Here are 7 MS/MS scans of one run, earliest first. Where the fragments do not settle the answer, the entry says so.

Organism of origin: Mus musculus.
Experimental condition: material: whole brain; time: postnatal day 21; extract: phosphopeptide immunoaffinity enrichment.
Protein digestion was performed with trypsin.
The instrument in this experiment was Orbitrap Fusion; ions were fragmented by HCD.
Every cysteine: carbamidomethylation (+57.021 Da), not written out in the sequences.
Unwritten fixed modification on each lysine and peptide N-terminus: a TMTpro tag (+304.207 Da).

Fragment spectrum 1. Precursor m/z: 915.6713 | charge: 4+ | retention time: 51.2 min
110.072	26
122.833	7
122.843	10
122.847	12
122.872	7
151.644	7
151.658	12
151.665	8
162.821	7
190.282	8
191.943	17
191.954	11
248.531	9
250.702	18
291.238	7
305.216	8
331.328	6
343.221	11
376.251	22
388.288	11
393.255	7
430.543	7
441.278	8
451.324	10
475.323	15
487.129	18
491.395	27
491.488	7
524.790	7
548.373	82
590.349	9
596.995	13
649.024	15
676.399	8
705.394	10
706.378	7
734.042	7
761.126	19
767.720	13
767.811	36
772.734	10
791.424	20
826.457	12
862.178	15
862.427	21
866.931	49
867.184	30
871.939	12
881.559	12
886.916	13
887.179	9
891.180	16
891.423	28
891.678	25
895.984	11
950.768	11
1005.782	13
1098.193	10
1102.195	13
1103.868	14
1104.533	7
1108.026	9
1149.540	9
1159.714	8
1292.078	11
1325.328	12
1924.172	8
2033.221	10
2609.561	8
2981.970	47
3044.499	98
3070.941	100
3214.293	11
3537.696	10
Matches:
1. AVSNDNEDT(ph)N(deam)GDGVHEITSRDS(ph)PVHPK (prob. 0.45)
2. AVSNDNEDT(ph)NGDGVHEITSRDS(ph)PVHPK isolated at M+1 (prob. 0.35)
3. AVSNDNEDT(ph)NGDGVHEITS(ph)RDSPVHPK isolated at M+1 (prob. 0.05)
Matched peaks for the leading candidate:
m/z 110.072: imm. H
m/z 305.216: tag ion
m/z 343.221: y3++
m/z 376.251: b1+
m/z 441.278: y5++
m/z 451.324: y1+
m/z 475.323: b2+
m/z 524.790: y6++
m/z 548.373: y2+
m/z 676.399: b4+
m/z 705.394: y10-H3PO4++
m/z 791.424: b5+
m/z 826.457: y12-H3PO4++
m/z 866.931: y12-NH3++
m/z 881.559: y5+
m/z 891.180: p-H3PO4++++
m/z 891.423: p-H3PO4++++ isotope
m/z 891.678: p-H3PO4++++ 2nd isotope
m/z 1149.540: b8+

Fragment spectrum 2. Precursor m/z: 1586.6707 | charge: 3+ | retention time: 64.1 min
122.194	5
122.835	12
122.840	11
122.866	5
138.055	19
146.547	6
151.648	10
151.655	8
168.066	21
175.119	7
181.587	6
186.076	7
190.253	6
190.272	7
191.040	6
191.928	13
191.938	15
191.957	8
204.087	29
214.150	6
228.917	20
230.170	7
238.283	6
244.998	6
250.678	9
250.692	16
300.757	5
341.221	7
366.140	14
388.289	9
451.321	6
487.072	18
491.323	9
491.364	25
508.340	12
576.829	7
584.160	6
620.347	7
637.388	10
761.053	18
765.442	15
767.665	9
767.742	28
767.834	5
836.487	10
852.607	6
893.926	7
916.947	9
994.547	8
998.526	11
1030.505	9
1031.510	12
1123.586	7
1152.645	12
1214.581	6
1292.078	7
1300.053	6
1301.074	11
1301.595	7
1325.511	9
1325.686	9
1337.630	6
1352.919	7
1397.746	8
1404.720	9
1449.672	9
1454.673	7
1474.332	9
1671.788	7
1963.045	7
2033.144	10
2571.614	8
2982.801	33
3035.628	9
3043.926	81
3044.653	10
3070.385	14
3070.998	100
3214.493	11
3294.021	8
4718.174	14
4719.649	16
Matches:
1. KEGGGDSSAS(ph)S(ph)PTEEEQEQGEM(ox)S(ph)ACSDEGTAQEGK (prob. 0.15)
2. KEGGGDSSASS(ph)PTEEEQEQGEM(ox)S(ph)ACS(ph)DEGTAQEGK (prob. 0.15)
3. KEGGGDSSAS(ph)S(ph)PTEEEQEQGEM(ox)SACS(ph)DEGTAQEGK (prob. 0.15)
4. KEGGGDSSAS(ph)S(ph)PT(ph)EEEQEQGEM(ox)SACSDEGTAQEGK (prob. 0.10)
The site of the modification is ambiguous.
Matched peaks for the leading candidate:
m/z 451.321: y1+
m/z 491.323: y2-NH3+
m/z 508.340: y2+
m/z 576.829: b6++
m/z 620.347: b7++
m/z 637.388: y3+
m/z 765.442: y4+
m/z 836.487: y5+
m/z 994.547: y7+
m/z 1123.586: y8+
m/z 1152.645: b6+
m/z 1397.746: b9+

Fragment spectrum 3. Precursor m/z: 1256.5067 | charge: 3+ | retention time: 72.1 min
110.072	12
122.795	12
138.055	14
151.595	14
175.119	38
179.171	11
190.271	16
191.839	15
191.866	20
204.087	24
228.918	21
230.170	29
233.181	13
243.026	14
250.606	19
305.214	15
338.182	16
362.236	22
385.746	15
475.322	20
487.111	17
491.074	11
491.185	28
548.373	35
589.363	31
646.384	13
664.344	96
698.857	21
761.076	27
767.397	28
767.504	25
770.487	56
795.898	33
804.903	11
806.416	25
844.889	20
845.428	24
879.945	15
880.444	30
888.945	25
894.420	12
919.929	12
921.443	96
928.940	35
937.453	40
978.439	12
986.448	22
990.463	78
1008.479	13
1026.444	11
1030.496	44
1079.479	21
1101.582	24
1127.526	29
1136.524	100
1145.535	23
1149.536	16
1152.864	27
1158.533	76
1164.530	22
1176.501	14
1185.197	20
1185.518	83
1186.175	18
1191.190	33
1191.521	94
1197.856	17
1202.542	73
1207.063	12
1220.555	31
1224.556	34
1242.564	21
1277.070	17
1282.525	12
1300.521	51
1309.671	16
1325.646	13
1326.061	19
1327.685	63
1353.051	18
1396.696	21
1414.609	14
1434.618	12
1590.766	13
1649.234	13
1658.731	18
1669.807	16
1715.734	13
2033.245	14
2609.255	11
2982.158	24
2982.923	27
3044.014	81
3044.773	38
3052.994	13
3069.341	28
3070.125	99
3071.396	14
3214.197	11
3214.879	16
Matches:
1. GLNGCDS(ph)PDPDADDS(ph)VGHS(ph)PESEDKYR (prob. 0.90)
Mass error: -1.2 ppm; Explained intensity: 37%; Bond coverage: 14 of 26; Order not fixed by the main ion series: S7-D9, P10-S15, G17-S19, P20-E21, S22-D24
Matched peaks:
m/z 110.072: imm. H
m/z 175.119: y1+
m/z 305.214: tag ion
m/z 338.182: y2+
m/z 362.236: b1+
m/z 385.746: y3++
m/z 475.322: b2+
m/z 589.363: b3+
m/z 646.384: b4+
m/z 664.344: y8++
m/z 698.857: y9-H3PO4++
m/z 770.487: y3+
m/z 795.898: y11-H3PO4++
m/z 806.416: b5+
m/z 844.889: y11++
m/z 845.428: y12-H3PO4++
m/z 894.420: y12++
m/z 921.443: b6+
m/z 986.448: y14-H3PO4++
m/z 990.463: b7-H3PO4+
m/z 1079.479: y16-H3PO4++
m/z 1101.582: y6+
m/z 1185.518: y18-H3PO4++
m/z 1202.542: b9-H3PO4+
m/z 1300.521: b9+
m/z 1309.671: y8-H2O+
m/z 1327.685: y8+
m/z 1396.696: y9-H3PO4+
m/z 1414.609: b11-H3PO4+

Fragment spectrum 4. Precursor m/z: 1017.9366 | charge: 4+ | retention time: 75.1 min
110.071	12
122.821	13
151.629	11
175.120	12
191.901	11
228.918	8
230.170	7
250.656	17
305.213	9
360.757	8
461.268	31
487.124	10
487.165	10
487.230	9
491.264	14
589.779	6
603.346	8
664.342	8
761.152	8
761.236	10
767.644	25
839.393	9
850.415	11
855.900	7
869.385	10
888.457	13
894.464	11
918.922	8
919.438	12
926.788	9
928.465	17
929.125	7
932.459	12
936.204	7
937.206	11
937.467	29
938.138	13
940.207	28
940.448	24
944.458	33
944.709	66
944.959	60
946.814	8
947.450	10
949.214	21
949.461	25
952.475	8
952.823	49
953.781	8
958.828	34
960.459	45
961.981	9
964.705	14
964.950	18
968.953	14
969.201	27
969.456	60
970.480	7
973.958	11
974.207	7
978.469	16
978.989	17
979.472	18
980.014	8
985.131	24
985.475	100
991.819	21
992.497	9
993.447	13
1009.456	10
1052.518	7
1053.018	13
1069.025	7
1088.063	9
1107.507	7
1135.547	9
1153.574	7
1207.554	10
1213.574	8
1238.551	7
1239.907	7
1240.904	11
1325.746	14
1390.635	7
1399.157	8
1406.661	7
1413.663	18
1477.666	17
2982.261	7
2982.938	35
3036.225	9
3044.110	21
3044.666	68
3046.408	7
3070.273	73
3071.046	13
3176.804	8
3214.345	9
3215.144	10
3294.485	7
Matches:
1. ETEGEEQAQYMHVGS(ph)CQHLS(ph)S(ph)SAEELRK (prob. 0.25)
2. ETEGEEQAQYMHVGS(ph)CQHLS(ph)SS(ph)AEELRK (prob. 0.10)
The site of the modification is ambiguous.
Matched peaks for the leading candidate:
m/z 110.071: imm. H
m/z 305.213: tag ion
m/z 360.757: y3++
m/z 603.346: y8-H3PO4++
m/z 664.342: b3+
m/z 850.415: b5+
m/z 869.385: b12++
m/z 918.922: b13++
m/z 947.450: b14++
m/z 979.472: b6+
m/z 993.447: p-H3PO4++++
m/z 1107.507: b7+

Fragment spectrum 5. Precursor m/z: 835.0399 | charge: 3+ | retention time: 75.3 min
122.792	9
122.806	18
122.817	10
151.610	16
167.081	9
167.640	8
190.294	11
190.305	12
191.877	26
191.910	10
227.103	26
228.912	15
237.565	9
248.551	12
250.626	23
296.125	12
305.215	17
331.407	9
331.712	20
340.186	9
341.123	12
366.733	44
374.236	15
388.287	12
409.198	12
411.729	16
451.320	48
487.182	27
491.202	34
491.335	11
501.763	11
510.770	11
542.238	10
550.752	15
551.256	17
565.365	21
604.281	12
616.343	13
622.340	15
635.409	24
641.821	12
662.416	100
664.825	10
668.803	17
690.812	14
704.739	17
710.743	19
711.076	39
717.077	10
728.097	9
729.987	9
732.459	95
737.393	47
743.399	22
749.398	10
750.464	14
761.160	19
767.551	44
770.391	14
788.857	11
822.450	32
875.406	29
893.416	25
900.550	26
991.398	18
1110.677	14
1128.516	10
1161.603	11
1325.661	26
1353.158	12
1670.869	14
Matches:
1. SETS(ph)SN(deam)PSS(ph)PEICPNK (prob. 0.75)
Matched peaks:
m/z 305.215: tag ion
m/z 331.712: y3++
m/z 340.186: internal-PEI
m/z 411.729: y4++
m/z 451.320: y1+
m/z 565.365: y2+
m/z 622.340: b3+
m/z 662.416: y3+
m/z 664.825: y8++
m/z 822.450: y4+
m/z 893.416: b6-H3PO4+
m/z 991.398: b6+

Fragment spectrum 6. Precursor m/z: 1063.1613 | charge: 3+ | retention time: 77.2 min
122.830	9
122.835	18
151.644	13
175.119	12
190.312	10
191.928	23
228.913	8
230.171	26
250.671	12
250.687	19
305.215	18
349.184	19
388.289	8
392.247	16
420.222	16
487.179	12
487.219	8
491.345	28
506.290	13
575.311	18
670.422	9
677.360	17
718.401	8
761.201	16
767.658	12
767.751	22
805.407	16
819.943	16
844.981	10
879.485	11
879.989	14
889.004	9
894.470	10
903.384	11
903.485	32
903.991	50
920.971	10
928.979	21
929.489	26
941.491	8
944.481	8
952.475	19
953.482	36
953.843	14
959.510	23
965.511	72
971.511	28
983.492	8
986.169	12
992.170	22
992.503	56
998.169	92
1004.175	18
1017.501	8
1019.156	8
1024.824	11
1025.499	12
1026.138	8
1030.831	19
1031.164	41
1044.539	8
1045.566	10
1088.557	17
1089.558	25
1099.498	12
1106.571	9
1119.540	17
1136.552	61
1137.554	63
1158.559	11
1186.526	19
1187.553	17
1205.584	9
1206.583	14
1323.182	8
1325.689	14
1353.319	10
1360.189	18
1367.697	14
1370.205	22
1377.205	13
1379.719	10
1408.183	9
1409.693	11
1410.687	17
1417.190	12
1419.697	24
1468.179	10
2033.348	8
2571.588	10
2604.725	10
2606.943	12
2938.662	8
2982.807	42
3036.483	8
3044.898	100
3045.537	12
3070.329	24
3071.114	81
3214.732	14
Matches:
1. SNS(ph)TETLS(ph)PAKS(ph)PSSSTGSIASSR (prob. 0.45)
2. SNS(ph)TET(ph)LSPAKS(ph)PSSSTGSIASSR (prob. 0.35)
3. SNST(ph)ETLS(ph)PAKS(ph)PSSSTGSIASSR (prob. 0.10)
4. SNST(ph)ET(ph)LSPAKS(ph)PSSSTGSIASSR (prob. 0.05)
The site of the modification is ambiguous.
Matched peaks for the leading candidate:
m/z 175.119: y1+
m/z 305.215: tag ion
m/z 349.184: y3+
m/z 392.247: b1+
m/z 420.222: y4+
m/z 506.290: b2+
m/z 575.311: b3-H3PO4+
m/z 677.360: y7+
m/z 805.407: b5-H3PO4+
m/z 903.384: b5+
m/z 903.485: y16-H3PO4++
m/z 903.991: y16-H3PO4++ isotope
m/z 952.475: y10+
m/z 1099.498: b7-H2O+
m/z 1119.540: y12-NH3+
m/z 1136.552: y12+
m/z 1137.554: y12+ isotope
m/z 1186.526: b8-H3PO4+
m/z 1205.584: y13-H3PO4+

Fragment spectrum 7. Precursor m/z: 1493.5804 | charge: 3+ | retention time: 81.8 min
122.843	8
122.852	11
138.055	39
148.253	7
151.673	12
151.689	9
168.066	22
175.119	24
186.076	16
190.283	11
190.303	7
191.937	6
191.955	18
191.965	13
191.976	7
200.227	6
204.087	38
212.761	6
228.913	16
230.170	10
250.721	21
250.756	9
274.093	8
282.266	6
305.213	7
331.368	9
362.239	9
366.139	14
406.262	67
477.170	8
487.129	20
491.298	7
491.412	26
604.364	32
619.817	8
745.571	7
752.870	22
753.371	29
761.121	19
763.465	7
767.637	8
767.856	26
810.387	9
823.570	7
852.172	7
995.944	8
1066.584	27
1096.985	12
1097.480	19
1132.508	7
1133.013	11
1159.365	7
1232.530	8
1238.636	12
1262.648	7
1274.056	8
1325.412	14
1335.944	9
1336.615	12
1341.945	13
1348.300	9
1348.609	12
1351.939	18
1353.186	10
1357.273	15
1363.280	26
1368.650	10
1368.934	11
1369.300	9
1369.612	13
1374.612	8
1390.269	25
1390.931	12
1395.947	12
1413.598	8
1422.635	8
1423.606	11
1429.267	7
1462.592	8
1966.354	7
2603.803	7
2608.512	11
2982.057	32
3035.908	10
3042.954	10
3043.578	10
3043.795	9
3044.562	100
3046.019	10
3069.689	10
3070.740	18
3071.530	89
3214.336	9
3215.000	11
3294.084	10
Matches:
1. TPTPLM(ox)ANDS(ph)T(ph)ET(ph)S(ph)EAGEEEEDHEGDSENKER (prob. 0.40)
2. TPT(ph)PLM(ox)ANDS(ph)T(ph)ETS(ph)EAGEEEEDHEGDSENKER (prob. 0.10)
3. TPT(ph)PLM(ox)ANDS(ph)TET(ph)S(ph)EAGEEEEDHEGDSENKER (prob. 0.05)
The site of the modification is ambiguous.
Matched peaks for the leading candidate:
m/z 175.119: y1+
m/z 305.213: tag ion
m/z 406.262: b1+
m/z 604.364: b3+
m/z 619.817: y8++
m/z 752.870: y10++
m/z 753.371: y10++ isotope
m/z 810.387: y11++
m/z 1066.584: y6+
m/z 1096.985: y16++
m/z 1097.480: y16++ isotope
m/z 1132.508: y17++
m/z 1133.013: y17++ isotope
m/z 1238.636: y8+